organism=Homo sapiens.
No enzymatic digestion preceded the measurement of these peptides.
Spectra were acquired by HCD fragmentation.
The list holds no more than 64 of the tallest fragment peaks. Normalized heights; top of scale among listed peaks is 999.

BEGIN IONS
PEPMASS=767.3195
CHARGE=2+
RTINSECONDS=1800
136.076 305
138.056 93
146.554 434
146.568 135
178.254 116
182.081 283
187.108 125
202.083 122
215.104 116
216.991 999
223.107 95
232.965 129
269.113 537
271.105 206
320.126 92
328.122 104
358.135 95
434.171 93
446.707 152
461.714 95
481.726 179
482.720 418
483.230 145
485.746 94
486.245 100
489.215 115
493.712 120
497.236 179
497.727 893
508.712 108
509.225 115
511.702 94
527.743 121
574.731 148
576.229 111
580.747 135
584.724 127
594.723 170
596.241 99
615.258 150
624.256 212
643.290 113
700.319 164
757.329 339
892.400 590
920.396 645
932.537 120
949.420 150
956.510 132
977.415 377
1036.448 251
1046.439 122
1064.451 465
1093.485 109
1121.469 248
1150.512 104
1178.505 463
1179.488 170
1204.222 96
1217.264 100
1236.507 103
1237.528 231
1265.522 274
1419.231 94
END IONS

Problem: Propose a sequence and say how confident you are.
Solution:
1) GGGSRGGGGGGYGSGGSSY (99%)

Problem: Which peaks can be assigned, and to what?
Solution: b12 at 920.396; a12 at 892.400; y2 at 269.113; b14 at 1064.451; b16 at 1178.505; b13 at 977.415; b11 at 757.329; imm. Y at 136.076; y1 at 182.081; b17 at 1265.522; a14 at 1036.448; b15 at 1121.469; a17 at 1237.528; b17-H2O²⁺ at 624.256; b10 at 700.319; a13 at 949.420; b16-H2O²⁺ at 580.747; b14-H2O at 1046.439; int. GGS at 202.083; b13²⁺ at 489.215; b9 at 643.290

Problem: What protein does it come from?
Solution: Keratin, type II cytoskeletal 1 (KRT1, P04264), residues 514 to 532.

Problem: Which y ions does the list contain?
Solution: y1 and y2.

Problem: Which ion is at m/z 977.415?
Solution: You are looking at b13 at m/z 977.415, which corresponds to the first 13 residues (GGGSRGGGGGGYG), charge 1+.